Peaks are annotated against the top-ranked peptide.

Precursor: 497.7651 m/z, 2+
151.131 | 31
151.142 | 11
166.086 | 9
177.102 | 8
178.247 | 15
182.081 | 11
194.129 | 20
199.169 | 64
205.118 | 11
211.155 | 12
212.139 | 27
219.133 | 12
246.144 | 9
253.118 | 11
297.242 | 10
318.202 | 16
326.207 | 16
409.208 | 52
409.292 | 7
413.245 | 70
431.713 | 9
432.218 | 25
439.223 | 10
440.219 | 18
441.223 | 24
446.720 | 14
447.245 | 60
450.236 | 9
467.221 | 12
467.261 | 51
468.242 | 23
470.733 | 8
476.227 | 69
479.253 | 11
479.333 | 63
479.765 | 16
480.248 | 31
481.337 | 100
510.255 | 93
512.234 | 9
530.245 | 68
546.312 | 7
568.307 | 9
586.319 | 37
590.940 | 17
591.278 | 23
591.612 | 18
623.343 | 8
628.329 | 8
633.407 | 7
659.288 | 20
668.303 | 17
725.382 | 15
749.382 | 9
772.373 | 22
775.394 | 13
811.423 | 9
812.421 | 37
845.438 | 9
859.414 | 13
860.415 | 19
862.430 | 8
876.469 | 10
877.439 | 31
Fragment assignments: [(246.144, "y2 +QV"), (409.208, "y3 +Y"), (510.255, "y4 +T"), (623.343, "y5 +L"), (586.319, "b6"), (749.382, "b7 +Y"), (877.439, "b8 +Q"), (467.261, "b5-H2O"), (468.242, "b5-NH3"), (568.307, "b6-H2O"), (860.415, "b8-NH3")]
Call: GLNSLTYQV
Confidence in the match: near certain
Cleavages seen: 5 of 8; Neutral mass: 993.516 Da

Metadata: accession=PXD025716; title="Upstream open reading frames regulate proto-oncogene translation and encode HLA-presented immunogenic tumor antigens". organism=Homo sapiens. The sample: material: CD34-enriched hematopoietic progenitor cells from mobilized blood; clinical group: benign (no hematological malignancy); extract: HLA class I peptides (W6/32 immunoaffinity); method: nano-LC-MS/MS, Orbitrap Fusion Lumos, CID, positive. The workflow contained no protease digestion step. Ions fragmented via CID.